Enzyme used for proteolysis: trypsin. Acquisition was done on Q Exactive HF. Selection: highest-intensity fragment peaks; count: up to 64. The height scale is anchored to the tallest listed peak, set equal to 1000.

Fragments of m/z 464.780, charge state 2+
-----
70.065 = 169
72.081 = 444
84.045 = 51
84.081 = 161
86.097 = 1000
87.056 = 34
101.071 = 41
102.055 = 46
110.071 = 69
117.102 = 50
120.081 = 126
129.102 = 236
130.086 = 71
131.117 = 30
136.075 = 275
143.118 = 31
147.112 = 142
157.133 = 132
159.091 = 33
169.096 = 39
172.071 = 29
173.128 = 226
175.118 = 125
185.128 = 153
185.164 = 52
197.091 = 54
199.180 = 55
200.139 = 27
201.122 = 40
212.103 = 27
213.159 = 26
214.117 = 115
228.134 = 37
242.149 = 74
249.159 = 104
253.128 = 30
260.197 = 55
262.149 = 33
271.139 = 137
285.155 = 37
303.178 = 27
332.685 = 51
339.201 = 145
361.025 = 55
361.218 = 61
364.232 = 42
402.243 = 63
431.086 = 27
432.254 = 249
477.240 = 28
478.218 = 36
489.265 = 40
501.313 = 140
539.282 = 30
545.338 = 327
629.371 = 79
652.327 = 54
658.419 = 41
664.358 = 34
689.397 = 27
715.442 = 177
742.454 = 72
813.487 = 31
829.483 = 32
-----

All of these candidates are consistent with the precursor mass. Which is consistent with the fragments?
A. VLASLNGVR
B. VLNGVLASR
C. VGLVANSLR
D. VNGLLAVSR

D, that is, VNGLLAVSR. Matched b and y ions by option: 3 for A, 5 for B, 2 for C and 10 for D.

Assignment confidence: high
Fragment matches: imm V = 72.081, imm L/I = 86.097, imm N = 87.056, NG internal = 172.071, y(1) = 175.118, b(2)-NH3 = 197.091, b(2) = 214.117, b(3)-H2O = 253.128, y(2) = 262.149, b(3) = 271.139, NGL internal = 285.155, y(3) = 361.218, y(4) = 432.254, y(5) = 545.338, y(6) = 658.419, y(7) = 715.442, y(8) = 829.483
Further peaks fit a co-eluting peptide: LALQVVQR, charge 2, m/z 463.79; its peaks: b(2) = 185.128, y(2) = 303.178, y(3) = 402.243, y(4) = 501.313, y(5) = 629.371, y(6) = 742.454, y(7) = 813.487